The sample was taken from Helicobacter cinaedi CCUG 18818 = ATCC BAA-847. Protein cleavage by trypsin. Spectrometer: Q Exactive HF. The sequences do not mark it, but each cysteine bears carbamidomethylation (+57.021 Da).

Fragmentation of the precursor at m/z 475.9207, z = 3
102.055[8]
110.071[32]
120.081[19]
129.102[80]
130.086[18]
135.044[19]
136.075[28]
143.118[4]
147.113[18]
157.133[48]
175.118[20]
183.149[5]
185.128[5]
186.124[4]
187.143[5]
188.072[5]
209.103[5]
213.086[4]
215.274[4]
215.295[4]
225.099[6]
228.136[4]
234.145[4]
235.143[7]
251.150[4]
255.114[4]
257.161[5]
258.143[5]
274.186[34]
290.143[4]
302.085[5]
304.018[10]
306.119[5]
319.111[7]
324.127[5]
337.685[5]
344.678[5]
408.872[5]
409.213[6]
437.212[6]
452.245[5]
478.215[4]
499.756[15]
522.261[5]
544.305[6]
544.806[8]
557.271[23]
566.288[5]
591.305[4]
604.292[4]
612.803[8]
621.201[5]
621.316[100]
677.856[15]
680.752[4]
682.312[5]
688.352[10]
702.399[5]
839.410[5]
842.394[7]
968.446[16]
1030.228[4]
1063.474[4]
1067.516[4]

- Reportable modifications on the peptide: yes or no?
  No, nothing to report.

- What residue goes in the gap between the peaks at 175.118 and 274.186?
  The two peaks differ by 99.068; this matches valine (V), residue mass 99.068.

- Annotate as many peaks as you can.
  102.055 imm E
120.081 imm F
136.075 imm Y
157.133 a2
175.118 y1
185.128 b2
257.161 y2-NH3
274.186 y2
499.756 y7(2+)
557.271 y8(2+)
566.288 y4
612.803 y9-NH3(2+)
621.316 y9(2+)
677.856 y10(2+)
842.394 y6

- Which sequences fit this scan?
  AIKDREFYEVR, 99%

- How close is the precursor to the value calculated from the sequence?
  Compared with the calculated m/z (475.9210), the error amounts to -0.7 ppm.